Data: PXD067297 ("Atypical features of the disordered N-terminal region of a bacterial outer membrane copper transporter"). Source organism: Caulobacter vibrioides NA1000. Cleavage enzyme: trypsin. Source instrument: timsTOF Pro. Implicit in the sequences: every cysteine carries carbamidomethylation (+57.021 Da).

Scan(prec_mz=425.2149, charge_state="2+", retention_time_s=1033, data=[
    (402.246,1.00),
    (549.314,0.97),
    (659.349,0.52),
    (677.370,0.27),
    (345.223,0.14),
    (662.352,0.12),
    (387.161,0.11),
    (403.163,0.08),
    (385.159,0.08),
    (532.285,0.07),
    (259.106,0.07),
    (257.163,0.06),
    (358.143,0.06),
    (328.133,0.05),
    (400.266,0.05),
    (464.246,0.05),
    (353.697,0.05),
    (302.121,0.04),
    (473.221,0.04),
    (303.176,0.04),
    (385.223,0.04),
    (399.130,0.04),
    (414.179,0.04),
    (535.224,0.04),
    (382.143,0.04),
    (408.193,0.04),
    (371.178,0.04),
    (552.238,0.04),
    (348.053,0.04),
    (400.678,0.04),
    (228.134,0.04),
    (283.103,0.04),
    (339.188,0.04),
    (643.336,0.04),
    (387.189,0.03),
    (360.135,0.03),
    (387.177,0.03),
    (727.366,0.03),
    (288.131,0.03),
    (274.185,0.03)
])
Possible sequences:
1) GDQFGAVR (99%)
Modifications: none
Molecular formula: C36H56N12O12
Calculated monoisotopic mass: 848.4141 Da
Precursor mass error: +1.4 ppm
Share of listed intensity explained: 59%
Protein: Peptidase, M16 family (CCNA_02721, A0A0H3CCX1)
Protein's organism: Caulobacter vibrioides
Measured neutral mass: 848.415 Da
Order not fixed by the main ion series: G1-D2, V7-R8
Peak labels: 228.134 GAV internal, 257.163 y2-NH3, 274.185 y2, 283.103 b3-H2O, 339.188 y6(2+), 345.223 y3, 385.223 y4-NH3, 402.246 y4, 532.285 y5-NH3, 549.314 y5, 677.370 y6